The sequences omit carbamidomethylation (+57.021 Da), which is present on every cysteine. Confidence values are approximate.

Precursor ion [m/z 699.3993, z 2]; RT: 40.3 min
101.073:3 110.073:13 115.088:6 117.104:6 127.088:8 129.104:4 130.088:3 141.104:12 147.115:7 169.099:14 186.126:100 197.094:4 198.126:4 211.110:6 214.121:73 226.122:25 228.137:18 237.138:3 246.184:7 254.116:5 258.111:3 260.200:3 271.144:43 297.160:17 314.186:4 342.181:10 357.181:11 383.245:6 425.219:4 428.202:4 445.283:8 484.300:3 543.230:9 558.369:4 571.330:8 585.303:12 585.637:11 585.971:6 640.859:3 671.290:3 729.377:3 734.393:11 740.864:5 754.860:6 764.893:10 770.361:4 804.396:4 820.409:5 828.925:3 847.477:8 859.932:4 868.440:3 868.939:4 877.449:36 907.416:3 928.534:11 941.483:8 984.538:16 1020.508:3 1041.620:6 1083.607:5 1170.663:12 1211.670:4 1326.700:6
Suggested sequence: VQEINQQLGQLK (fairly high)
Monoisotopic mass: 1396.7674 Da; Bonds covered: 7 of 11
Ions assigned:
ion	m/z
y1	147.12
y2	260.20
y4	445.28
y5	558.37
y8	928.53
y9	1041.62
y10	1170.66
b2	228.14
b3	357.18
y1-H2O	129.10
y1-NH3	130.09
y11-H2O²⁺	640.86
b2-NH3	211.11
imm Q	101.07

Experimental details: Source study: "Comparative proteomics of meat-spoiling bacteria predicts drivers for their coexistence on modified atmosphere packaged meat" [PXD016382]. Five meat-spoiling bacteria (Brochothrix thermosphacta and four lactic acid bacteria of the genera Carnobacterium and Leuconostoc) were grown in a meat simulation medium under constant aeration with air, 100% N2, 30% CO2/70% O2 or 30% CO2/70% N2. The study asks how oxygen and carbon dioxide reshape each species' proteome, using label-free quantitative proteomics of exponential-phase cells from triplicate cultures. Sample details: material: bacterial cells; medium: meat simulation medium; time: exponential growth phase. The protease used was trypsin. MS/MS on Q Exactive HF-X, fragmentation by HCD.